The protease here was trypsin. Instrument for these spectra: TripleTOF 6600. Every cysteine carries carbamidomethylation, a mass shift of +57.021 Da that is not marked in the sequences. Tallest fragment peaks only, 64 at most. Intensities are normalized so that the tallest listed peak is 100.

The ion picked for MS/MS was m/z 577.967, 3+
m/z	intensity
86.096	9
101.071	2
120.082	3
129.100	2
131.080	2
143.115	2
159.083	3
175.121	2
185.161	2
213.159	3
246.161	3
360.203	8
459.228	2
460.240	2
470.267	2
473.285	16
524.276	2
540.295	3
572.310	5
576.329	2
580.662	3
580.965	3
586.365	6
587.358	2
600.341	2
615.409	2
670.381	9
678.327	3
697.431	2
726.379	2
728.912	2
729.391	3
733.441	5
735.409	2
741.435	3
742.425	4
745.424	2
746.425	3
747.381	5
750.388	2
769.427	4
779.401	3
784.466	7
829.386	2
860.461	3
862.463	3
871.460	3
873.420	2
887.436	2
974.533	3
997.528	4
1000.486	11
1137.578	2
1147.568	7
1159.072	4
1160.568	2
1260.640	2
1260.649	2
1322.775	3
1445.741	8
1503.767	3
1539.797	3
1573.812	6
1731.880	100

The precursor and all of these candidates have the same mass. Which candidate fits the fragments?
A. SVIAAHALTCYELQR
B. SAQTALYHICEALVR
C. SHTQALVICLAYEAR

Option: B; peptide: SAQTALYHICEALVR. Number of matched b and y ions: 2 for A, 11 for B and 2 for C.

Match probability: 99%
Explained peaks: 175.121 is y1+; 587.358 is y5+; 747.381 is y6+; 860.461 is y7+; 997.528 is y8+; 1160.568 is y9+; 1445.741 is y12+; 1573.812 is y13+; 459.228 is b5+; 572.310 is b6+; 779.401 is b14++; 131.080 is a2+; 1731.880 is parent+; 86.096 is immonium L/I; 101.071 is immonium Q